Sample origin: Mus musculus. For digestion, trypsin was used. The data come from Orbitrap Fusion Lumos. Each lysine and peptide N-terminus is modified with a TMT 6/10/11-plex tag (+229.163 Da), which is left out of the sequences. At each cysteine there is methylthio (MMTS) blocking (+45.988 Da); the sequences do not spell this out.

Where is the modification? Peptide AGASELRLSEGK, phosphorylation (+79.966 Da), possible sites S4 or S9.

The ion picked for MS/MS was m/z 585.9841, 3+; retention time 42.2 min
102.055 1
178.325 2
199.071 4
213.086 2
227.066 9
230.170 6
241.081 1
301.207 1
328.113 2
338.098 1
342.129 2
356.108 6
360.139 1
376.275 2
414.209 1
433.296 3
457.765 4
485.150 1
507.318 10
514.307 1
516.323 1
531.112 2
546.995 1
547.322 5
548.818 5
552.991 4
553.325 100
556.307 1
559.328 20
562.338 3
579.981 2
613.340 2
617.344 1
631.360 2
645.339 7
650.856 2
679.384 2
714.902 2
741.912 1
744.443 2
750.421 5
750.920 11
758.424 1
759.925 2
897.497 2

Supporting ion data: b7++ at 457.765, b5+ at 645.339 and b6+ at 758.424. Fit: S9, not S4. S9 is the modified position, so the peptide reads AGASELRLS(ph)EGK.

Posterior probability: 99%
Ions assigned:
ion	m/z
y1+	376.275
y2+	433.296
y3+	562.338
y7++	556.307
b1+	301.207
b5+	645.339
b6+	758.424
b7++	457.765
b8++	514.307
y4-H3PO4+	631.360
y5-H3PO4+	744.443
y7-H3PO4++	507.318
y11-H3PO4++	679.384
b7-NH3+	897.497
b9-H3PO4++	548.818
b10-H3PO4++	613.340
a5+	617.344
p-H3PO4+++	553.325
p-H2O+++	579.981
immonium E	102.055
cleaved tag	230.170